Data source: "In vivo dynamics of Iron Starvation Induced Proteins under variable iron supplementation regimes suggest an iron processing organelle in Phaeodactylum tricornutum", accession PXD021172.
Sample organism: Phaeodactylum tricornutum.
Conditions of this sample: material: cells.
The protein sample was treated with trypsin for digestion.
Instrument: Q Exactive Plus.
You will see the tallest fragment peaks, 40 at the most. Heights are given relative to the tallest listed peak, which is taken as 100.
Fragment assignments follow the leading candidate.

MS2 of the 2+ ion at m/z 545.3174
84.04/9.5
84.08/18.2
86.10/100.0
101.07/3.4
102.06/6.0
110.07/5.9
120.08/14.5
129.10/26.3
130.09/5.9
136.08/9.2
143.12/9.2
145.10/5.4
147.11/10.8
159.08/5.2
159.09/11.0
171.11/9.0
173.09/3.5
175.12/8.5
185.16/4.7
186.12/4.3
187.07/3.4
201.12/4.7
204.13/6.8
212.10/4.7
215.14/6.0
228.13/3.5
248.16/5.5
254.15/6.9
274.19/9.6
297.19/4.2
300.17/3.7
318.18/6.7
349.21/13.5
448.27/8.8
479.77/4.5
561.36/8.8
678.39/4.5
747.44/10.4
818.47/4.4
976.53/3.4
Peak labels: 147.11 (y1), 248.16 (y2), 349.21 (y3), 448.27 (y4), 561.36 (y5), 747.44 (y6), 818.47 (y7), 976.53 (y9), 171.11 (b2), 129.10 (y1-H2O), 130.09 (y1-NH3), 479.77 (y9-H2O²⁺), 254.15 (b3-H2O), 143.12 (a2), 145.10 (internal TA-CO), 159.08 (internal GT), 173.09 (internal TA), 201.12 (internal VT), 300.17 (internal WL), 84.08 (immonium K-NH3), 86.10 (immonium L/I), 159.09 (immonium W)
Best hit: LGTAWLVTTK (99%)
Calculated monoisotopic mass: 1088.6230 Da
Precursor error: -2.5 ppm
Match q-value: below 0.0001
Organism: Phaeodactylum tricornutum
Measured neutral mass: 1088.620 Da